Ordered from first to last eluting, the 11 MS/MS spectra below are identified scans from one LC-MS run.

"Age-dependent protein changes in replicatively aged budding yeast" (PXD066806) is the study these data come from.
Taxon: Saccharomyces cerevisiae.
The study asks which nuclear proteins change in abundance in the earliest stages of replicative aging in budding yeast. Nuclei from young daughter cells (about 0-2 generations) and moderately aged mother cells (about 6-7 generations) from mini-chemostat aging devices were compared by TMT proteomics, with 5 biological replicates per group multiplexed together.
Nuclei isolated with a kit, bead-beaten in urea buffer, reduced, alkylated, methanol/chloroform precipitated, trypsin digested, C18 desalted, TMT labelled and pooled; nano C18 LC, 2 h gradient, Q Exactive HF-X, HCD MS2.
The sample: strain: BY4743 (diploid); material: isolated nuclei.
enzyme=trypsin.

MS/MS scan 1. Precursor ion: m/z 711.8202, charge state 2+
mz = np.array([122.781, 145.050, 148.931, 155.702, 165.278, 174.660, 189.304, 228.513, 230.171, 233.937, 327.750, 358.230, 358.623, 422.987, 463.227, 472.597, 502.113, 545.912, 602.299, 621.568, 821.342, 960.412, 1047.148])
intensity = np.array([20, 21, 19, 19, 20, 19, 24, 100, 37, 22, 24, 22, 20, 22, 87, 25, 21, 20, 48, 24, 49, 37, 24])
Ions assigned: y4 463.227; y8 821.342; b1 358.230; b3 602.299; b7 960.412; whole tag 230.171
Candidates, best first:
1. [+229.1629]-QEDGGEDSNSR: fairly high, 90%
PTMs: a TMT 6/10/11-plex tag on the N-terminus | Chemical formula: C51[13C]4H88N17[15N]O26 | Intensity explained: 39% | Order not fixed by the main ion series: E2-D3, G4-D7, S8-R11

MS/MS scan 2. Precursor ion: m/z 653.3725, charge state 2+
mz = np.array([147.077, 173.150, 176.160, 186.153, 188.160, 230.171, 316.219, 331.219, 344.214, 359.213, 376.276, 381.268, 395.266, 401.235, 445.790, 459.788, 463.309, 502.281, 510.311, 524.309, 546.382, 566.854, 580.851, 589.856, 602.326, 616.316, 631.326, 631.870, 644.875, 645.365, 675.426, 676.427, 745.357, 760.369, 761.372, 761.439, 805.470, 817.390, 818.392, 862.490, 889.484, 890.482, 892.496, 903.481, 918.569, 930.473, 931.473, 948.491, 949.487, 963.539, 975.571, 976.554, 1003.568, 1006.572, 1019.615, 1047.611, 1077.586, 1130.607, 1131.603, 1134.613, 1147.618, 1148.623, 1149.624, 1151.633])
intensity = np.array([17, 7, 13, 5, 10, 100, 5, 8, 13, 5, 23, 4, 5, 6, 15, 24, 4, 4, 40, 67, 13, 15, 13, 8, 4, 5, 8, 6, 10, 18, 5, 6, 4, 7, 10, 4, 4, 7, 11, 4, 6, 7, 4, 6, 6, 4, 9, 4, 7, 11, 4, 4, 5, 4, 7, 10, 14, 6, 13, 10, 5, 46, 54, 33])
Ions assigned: y1 376.276; y3 546.382; y4 675.426; b1 344.214; b2 401.235; b3 502.281; b4 631.326; b5 760.369; b6 817.390; b7 930.473; a1 316.219; whole tag 230.171
Candidates, best first:
1. [+229.1629]-NGTEEGLK[+229.1629]: fairly high, 90%
PTMs: a TMT 6/10/11-plex tag on the N-terminus and a TMT 6/10/11-plex tag on K8 | Chemical formula: C50[13C]8H98N12[15N]2O19 | Intensity explained: 24% | Order not fixed by the main ion series: none

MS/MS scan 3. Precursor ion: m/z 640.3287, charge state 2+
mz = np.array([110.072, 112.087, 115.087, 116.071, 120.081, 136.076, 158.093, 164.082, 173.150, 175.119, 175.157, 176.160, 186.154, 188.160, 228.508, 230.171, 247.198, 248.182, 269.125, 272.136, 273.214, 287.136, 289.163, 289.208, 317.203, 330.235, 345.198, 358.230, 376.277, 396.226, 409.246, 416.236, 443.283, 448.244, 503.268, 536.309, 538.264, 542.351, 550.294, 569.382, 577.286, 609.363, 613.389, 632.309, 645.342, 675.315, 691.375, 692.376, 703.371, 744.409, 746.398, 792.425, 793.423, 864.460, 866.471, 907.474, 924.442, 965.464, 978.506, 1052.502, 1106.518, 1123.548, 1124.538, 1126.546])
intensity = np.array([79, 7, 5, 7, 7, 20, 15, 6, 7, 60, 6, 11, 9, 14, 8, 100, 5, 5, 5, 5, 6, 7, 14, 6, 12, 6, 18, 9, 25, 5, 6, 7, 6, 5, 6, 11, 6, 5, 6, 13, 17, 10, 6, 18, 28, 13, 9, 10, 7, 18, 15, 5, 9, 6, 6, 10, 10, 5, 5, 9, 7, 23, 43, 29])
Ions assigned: y1 175.119; y6 703.371; b1 317.203; b2 448.244; b3 577.286; y1-17 158.093; y2-17 287.136; a1 289.208; immonium R-17 112.087; whole tag 230.171
Candidates, best first:
1. [+229.1629]-SMELTANER: fairly high, 90%
PTMs: a TMT 6/10/11-plex tag on the N-terminus | Chemical formula: C49[13C]4H91N14[15N]O19S | Intensity explained: 27% | Order not fixed by the main ion series: L4-E8

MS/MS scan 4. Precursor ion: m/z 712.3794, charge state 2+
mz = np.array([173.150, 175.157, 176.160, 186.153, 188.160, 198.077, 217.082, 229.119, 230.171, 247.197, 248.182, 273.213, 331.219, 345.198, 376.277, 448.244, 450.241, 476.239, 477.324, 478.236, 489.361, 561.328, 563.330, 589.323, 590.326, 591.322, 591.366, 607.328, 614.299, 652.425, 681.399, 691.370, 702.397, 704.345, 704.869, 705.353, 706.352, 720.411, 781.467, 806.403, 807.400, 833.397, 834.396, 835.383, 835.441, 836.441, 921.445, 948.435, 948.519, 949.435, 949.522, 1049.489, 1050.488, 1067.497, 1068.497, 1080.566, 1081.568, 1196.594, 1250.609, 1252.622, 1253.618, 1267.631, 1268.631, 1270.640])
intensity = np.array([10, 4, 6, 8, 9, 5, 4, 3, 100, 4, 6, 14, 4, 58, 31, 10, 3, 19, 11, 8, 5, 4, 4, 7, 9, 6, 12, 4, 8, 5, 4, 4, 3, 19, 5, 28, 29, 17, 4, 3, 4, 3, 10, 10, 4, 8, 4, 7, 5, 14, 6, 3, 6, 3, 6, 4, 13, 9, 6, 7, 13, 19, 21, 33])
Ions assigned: y1 376.277; y2 477.324; y3 591.366; y4 720.411; y5 835.441; y6 948.519; b1 345.198; b2 476.239; b3 589.323; b4 704.345; b5 833.397; y4-18 702.397; a2 448.244; a3 561.328; whole tag 230.171
Candidates, best first:
1. [+229.1629]-DMLDENTK[+229.1629]: high, 99%
PTMs: a TMT 6/10/11-plex tag on the N-terminus and a TMT 6/10/11-plex tag on K8 | Chemical formula: C54[13C]8H104N12[15N]2O21S | Intensity explained: 42% | Order not fixed by the main ion series: none

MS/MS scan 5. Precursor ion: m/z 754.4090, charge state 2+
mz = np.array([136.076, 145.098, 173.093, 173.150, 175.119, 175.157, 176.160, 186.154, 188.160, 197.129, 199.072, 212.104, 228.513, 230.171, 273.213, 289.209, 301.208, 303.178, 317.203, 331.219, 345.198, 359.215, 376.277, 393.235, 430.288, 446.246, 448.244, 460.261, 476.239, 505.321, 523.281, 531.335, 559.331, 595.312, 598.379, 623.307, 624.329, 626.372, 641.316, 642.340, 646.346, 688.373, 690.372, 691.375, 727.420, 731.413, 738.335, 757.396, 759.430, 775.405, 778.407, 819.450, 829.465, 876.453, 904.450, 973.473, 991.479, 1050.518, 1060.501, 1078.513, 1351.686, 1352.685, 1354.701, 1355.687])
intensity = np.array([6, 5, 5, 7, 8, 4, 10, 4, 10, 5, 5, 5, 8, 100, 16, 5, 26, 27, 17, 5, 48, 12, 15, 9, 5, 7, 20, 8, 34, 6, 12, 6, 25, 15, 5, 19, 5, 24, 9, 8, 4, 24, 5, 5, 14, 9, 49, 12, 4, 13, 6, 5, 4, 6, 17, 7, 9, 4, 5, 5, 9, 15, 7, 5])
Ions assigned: y1 376.277; y2 505.321; y4 731.413; b1 317.203; b2 430.288; b3 559.331; b4 690.372; a1 289.209; a3 531.335; whole tag 230.171
Candidates, best first:
1. [+229.1629]-SLEMSPEEK[+229.1629]: fairly high, 90%
PTMs: a TMT 6/10/11-plex tag on the N-terminus and a TMT 6/10/11-plex tag on K9 | Chemical formula: C59[13C]8H112N12[15N]2O22S | Intensity explained: 24% | Order not fixed by the main ion series: P6-E7

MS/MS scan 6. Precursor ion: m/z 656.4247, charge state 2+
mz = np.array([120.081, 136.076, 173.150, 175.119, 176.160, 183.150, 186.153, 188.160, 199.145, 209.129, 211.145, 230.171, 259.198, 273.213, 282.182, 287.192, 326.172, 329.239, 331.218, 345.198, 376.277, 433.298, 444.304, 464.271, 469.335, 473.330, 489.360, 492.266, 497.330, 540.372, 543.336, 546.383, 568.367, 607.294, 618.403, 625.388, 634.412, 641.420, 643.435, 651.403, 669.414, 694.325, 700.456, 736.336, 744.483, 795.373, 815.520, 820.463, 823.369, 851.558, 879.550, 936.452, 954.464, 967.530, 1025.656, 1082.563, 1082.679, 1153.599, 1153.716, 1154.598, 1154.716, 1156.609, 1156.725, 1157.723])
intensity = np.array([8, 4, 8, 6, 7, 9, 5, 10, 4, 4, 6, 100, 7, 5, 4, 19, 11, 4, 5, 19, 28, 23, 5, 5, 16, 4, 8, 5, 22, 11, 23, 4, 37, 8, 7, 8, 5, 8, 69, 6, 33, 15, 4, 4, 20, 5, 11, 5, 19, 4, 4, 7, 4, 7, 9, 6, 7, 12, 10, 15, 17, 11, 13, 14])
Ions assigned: y1 376.277; y2 433.298; y3 546.383; y4 643.435; y5 744.483; y6 815.520; y8 1025.656; b1 287.192; b3 497.330; b4 568.367; b5 669.414; b7 879.550; b5-18 651.403; a1 259.198; a3 469.335; a4 540.372; a5 641.420; a7 851.558; PLA internal 282.182; whole tag 230.171
Candidates, best first:
1. [+229.1629]-GPLATPIGK[+229.1629]: high, 99%
PTMs: a TMT 6/10/11-plex tag on the N-terminus and a TMT 6/10/11-plex tag on K9 | Chemical formula: C55[13C]8H108N12[15N]2O15 | Intensity explained: 54% | Order not fixed by the main ion series: P2-L3

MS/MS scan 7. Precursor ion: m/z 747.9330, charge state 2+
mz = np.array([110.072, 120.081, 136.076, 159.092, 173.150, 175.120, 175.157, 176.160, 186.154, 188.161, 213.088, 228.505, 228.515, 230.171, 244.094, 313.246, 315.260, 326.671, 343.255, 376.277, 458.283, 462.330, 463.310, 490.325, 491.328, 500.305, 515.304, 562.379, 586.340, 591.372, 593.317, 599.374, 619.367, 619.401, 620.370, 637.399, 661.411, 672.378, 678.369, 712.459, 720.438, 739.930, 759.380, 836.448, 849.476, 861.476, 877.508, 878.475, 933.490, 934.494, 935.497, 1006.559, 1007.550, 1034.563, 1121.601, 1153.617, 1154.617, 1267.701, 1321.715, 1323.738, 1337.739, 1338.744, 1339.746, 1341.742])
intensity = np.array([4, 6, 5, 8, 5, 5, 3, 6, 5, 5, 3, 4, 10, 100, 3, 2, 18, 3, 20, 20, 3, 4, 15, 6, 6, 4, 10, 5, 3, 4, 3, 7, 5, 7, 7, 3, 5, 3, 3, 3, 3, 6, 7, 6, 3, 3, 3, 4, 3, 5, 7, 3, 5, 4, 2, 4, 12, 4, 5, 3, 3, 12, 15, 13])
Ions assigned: y1 376.277; y2 463.310; y3 562.379; y4 619.401; b1 343.255; b2 490.325; b3 619.367; b6 933.490; a1 315.260; a2 462.330; a3 591.372; immonium F 120.081; whole tag 230.171
Candidates, best first:
1. [+229.1629]-LFEQEGVSK[+229.1629]: high, 99%
PTMs: a TMT 6/10/11-plex tag on the N-terminus and a TMT 6/10/11-plex tag on K9 | Chemical formula: C62[13C]8H113N13[15N]2O20 | Intensity explained: 45% | Order not fixed by the main ion series: Q4-E5

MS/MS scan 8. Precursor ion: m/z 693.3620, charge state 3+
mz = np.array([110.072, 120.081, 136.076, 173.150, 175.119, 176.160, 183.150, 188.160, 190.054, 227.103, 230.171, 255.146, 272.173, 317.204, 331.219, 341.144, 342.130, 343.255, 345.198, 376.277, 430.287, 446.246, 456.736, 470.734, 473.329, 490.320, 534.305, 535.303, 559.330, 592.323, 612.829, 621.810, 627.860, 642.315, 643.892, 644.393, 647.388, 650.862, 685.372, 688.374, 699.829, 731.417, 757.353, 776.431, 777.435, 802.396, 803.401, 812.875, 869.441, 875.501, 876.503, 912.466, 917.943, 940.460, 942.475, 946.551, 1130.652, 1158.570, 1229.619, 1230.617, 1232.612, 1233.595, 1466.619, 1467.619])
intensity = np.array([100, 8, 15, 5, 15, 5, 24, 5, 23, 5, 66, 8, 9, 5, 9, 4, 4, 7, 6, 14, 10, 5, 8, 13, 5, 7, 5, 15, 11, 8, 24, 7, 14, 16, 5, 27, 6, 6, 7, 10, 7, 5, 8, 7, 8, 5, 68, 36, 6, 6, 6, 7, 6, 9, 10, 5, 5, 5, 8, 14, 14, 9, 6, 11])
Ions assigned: y1 175.119; y2 272.173; y4 534.305; y5 647.388; y6 776.431; y7 875.501; b1 190.054; y2-17 255.146; immonium Y 136.076; whole tag 230.171; y7 iso1 876.503
Candidates, best first:
1. [+42.0106]-M[+15.9949]ENDK[+229.1629]GQLVELYVPR: fairly high, 90%
PTMs: acetylation on the N-terminus, oxidation on M1 and a TMT 6/10/11-plex tag on K5 | Chemical formula: C88[13C]4H149N22[15N]O29S | Intensity explained: 20% | Order not fixed by the main ion series: E2-L8, Y12-V13

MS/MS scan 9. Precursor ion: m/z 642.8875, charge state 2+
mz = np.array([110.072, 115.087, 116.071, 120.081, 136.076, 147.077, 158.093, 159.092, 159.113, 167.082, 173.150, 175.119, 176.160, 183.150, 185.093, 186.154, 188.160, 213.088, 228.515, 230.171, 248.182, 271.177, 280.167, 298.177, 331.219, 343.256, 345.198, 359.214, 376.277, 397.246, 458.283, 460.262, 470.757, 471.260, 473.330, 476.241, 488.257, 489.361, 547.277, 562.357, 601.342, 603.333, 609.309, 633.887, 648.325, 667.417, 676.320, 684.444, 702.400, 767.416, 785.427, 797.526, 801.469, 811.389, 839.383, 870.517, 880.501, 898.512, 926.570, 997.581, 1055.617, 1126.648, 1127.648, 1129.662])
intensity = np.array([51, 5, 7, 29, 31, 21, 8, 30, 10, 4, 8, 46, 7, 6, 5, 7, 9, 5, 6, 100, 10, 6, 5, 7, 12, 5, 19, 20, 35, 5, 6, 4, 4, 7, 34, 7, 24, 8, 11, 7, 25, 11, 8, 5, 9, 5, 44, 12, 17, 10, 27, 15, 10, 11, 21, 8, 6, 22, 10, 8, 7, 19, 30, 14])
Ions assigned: y1 175.119; y6 684.444; y7 797.526; y8 926.570; b1 359.214; b2 488.257; b3 601.342; b5 785.427; b6 898.512; b7 997.581; y1-17 158.093; y2-17 271.177; y6-17 667.417; b5-18 767.416; b6-18 880.501; a1 331.219; a2 460.262; a6 870.517; precursor-18^2 633.887; LPS-18 internal 280.167; LPS internal 298.177; PSLV internal 397.246; whole tag 230.171
Candidates, best first:
1. [+229.1629]-EELPSLVLR: high, 99%
PTMs: a TMT 6/10/11-plex tag on the N-terminus | Chemical formula: C55[13C]4H102N13[15N]O17 | Intensity explained: 40% | Order not fixed by the main ion series: P4-S5

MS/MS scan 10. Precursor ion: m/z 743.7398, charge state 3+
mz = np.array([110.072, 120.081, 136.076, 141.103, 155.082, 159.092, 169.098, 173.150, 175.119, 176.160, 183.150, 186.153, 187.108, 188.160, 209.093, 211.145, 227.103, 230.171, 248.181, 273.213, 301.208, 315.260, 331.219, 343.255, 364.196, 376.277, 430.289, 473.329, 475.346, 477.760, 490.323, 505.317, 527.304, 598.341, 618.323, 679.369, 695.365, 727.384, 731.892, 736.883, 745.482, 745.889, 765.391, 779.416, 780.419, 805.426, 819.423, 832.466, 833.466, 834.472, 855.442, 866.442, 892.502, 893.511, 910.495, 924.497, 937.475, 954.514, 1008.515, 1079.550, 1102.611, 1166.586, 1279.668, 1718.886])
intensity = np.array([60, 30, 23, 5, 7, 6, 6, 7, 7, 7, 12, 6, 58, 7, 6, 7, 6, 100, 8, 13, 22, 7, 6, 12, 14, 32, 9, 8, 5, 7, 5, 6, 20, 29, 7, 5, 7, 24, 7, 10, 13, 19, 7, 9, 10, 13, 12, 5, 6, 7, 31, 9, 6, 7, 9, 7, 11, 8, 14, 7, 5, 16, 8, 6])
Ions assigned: y1 376.277; y2 505.317; y5 832.466; b5 779.416; b6 892.502; immonium H 110.072; immonium F 120.081; whole tag 230.171
Candidates, best first:
1. [+229.1629]-SDFVTLHVPATPETEK[+229.1629]: fairly high, 90%
PTMs: a TMT 6/10/11-plex tag on the N-terminus and a TMT 6/10/11-plex tag on K16 | Chemical formula: C95[13C]8H163N21[15N]2O31 | Intensity explained: 29% | Order not fixed by the main ion series: S1-T5, H7-T11, P12-T14

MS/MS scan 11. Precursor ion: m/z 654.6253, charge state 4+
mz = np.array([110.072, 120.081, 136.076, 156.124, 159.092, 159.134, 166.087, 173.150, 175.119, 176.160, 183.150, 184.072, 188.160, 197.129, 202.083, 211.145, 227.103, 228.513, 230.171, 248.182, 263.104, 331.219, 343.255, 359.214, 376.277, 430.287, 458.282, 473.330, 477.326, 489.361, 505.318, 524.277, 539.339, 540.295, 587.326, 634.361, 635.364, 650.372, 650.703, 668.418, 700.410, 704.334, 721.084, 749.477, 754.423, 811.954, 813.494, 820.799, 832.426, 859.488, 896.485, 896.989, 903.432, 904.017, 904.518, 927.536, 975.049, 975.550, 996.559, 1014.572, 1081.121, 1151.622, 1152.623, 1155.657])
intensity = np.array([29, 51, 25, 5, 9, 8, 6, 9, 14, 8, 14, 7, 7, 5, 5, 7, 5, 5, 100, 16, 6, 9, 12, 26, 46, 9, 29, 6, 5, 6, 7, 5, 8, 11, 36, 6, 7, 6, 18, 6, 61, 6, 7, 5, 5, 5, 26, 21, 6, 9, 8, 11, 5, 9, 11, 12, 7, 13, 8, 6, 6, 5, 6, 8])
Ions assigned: y1 376.277; y2 505.318; y3 634.361; b1 359.214; b2 458.282; b4 668.418; a1 331.219; a2 430.287; precursor-17^4 650.372; whole tag 230.171
Candidates, best first:
1. [+229.1629]-EVPIPEEEK[+229.1629]K[+229.1629]DEEK[+229.1629]: fairly high, 90%
PTMs: a TMT 6/10/11-plex tag on the N-terminus, a TMT 6/10/11-plex tag on K9, a TMT 6/10/11-plex tag on K10 and a TMT 6/10/11-plex tag on K14 | Chemical formula: C105[13C]16H199N21[15N]4O37 | Intensity explained: 28% | Order not fixed by the main ion series: P3-I4, P5-D11